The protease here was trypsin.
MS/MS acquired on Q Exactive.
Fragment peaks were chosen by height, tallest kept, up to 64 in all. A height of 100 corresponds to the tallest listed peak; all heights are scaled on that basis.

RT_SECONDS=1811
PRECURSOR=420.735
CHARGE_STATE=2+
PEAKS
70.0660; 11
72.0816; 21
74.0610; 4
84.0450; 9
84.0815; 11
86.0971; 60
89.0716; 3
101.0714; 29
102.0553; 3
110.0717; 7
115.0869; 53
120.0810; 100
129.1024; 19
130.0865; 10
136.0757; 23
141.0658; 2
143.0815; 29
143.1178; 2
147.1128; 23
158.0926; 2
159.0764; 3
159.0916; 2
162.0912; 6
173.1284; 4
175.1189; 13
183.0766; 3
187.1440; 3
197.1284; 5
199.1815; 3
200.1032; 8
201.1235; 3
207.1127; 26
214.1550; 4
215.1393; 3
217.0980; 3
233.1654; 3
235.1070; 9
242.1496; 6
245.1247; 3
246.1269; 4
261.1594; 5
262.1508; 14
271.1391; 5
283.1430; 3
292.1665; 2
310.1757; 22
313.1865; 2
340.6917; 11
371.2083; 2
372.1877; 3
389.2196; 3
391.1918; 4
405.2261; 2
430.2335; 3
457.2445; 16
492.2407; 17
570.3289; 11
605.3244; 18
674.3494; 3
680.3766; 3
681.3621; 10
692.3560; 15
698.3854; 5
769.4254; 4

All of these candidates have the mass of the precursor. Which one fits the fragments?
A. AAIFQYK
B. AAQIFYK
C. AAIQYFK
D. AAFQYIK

B. For the b and y ions, the match counts are 5 for A, 8 for B, 5 for C and 4 for D.

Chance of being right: 99%
Explained peaks:
immonium Q-NH3: 84.0450
immonium K-NH3: 84.0815
immonium L/I: 86.0971
immonium Q: 101.0714
a2: 115.0869
immonium F: 120.0810
y1-H2O: 129.1024
y1-NH3: 130.0865
immonium Y: 136.0757
b2: 143.0815
y1: 147.1128
AQ internal: 200.1032
QI-CO internal: 214.1550
IF-CO internal: 233.1654
QI internal: 242.1496
IF internal: 261.1594
b3: 271.1391
y2-H2O: 292.1665
y2: 310.1757
AQI internal: 313.1865
QIF internal: 389.2196
y3: 457.2445
y4: 570.3289
y5-NH3: 681.3621
y5: 698.3854
y6: 769.4254
Likely interfering peptide: FSLTESR (2+, m/z 420.22): y1 175.1189, b2 235.1070, y2 262.1508, y3 391.1918, y4 492.2407, y5 605.3244, y6 692.3560